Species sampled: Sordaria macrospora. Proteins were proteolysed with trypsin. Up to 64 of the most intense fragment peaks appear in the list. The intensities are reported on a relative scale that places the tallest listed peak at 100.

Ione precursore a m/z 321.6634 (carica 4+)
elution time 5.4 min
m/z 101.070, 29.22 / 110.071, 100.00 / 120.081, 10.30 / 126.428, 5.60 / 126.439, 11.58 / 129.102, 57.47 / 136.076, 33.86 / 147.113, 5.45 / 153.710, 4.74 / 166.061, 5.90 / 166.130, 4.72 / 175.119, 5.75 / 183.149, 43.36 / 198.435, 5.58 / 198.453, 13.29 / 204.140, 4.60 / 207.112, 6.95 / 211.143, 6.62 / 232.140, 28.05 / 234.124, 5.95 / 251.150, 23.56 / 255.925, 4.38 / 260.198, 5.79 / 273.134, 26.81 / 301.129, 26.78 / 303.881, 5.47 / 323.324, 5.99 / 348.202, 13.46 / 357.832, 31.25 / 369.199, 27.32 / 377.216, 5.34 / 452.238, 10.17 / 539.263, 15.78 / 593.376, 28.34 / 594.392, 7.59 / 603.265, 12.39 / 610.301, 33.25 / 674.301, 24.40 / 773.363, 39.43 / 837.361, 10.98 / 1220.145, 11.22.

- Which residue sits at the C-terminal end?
  It is arginine (R).

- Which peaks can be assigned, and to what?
  y1: 175.119
y2: 232.140
y3: 369.199
y5: 603.265
y6: 674.301
y7: 837.361
y4-CH4SO: 452.238
y5-CH4SO: 539.263
y6-CH4SO: 610.301
y7-CH4SO: 773.363
int(PLH): 348.202
H immonium: 110.071
Y immonium: 136.076

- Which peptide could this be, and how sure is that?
  VPLHYASM(+15.99)HGR
Estimated probability: 99%

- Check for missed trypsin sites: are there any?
  Missed cleavages: none.

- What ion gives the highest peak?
  At m/z 110.071 the ion is H immonium, which denotes the immonium ion of histidine.

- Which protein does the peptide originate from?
  Ankyrin repeat protein nuc-2 (SMACR_06722, A0A8S8ZSB0), residues 337 to 347.

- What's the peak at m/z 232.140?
  m/z 232.140 represents y2, namely the last 2 residues (GR), charge 1+.